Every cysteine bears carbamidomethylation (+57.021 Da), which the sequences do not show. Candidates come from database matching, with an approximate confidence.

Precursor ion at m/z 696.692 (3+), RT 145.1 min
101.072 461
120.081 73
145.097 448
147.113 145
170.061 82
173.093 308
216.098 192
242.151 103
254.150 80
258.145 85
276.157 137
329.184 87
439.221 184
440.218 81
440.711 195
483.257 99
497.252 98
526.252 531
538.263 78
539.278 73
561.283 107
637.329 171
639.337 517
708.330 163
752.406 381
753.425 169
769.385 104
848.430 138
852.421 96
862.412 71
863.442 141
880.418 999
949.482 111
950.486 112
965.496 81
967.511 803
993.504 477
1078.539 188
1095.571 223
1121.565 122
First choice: TALDHVDQLQSQLLSYEK
Reliability: very high
Chemical formula: C91H146N24O32
Explained intensity: 80%
Backbone bonds with an ion: 11 of 17
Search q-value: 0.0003
Source protein: Calcium-binding and coiled-coil domain-containing protein 2 (CALCOCO2, A0A8V1AB00)
Order not shown by the fragments: T1-A2, L3-H5, D7-Q8, S11-L13
Assignments: 147.113 y1, 276.157 y2, 439.221 y3, 526.252 y4, 639.337 y5, 967.511 y8, 1095.571 y9, 173.093 b2, 538.263 b5, 637.329 b6, 880.418 b8, 440.711 b8^2+, 993.504 b9, 497.252 b9^2+, 1121.565 b10, 561.283 b10^2+, 258.145 y2-H2O, 950.486 y8-NH3, 1078.539 y9-NH3, 539.278 y9-H2O^2+, 862.412 b8-H2O, 145.097 a2, 852.421 a8, 216.098 internal QS, 242.151 internal QL, 329.184 internal LQS, 101.072 imm. Q

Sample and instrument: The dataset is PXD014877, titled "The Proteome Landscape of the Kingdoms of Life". Experimental condition: organism: Gallus gallus; fraction: high-pH fraction 7. Digestion enzyme: trypsin. Measured on Q Exactive (HCD).